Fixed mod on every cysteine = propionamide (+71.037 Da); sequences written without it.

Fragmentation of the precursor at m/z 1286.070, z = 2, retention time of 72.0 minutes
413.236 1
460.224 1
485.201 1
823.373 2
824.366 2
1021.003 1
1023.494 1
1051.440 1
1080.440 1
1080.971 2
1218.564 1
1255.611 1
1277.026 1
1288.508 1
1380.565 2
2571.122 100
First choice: GELLGCFGLTEPNSGSDPSSM[Oxidation]ETR
Confidence in the match: 0.60
Assigned peaks: 823.373 [y(7)], 1380.565 [y(13)], 1051.440 [y(19)^2], 413.236 [b(4)], 2571.122 [precursor]

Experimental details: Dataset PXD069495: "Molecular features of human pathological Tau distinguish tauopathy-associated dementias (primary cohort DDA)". Derived from Homo sapiens. Experimental condition: material: cerebral cortex; clinical group: chronic traumatic encephalopathy; extract: sarkosyl-insoluble fraction. Protease: trypsin. Acquisition was done on timsTOF Pro.